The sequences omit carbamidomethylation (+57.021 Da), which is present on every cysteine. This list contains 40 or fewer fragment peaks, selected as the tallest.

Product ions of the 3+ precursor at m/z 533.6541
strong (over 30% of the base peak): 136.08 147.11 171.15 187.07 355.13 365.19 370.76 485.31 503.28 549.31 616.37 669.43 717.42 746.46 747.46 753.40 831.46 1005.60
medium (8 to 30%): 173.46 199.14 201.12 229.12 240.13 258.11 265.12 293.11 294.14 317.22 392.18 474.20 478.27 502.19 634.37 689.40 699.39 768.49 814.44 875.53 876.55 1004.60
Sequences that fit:
1) KKLEIGVNTLADAVK	0.99
Error: +0.1 ppm | Matched intensity: 28% | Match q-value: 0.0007 | Residues whose order the peaks leave open: K1-G6, A11-D12, A13-V14
Labelled peaks:
ion	m/z
y(1) +K	147.11
y(3) +AV	317.22
y(5) +AD	503.28
y(6) +L	616.37
y(7) +T	717.42
y(8) +N	831.46
b(6)	669.43
b(7) +V	768.49
y(7)-H2O	699.39
y(8)-NH3	814.44
int ADA	258.11

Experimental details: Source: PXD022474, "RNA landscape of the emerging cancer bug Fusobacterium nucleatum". The specimen is from Fusobacterium nucleatum subsp. nucleatum ATCC 23726. Proteins alkylated, acetone precipitated and trypsin digested; peptides desalted and analysed by nano LC-MS/MS on an Orbitrap Fusion with PicoView ion source. Experimental condition: strain: ATCC 23726. Proteolysis was carried out with trypsin. Instrument: Orbitrap Fusion, HCD.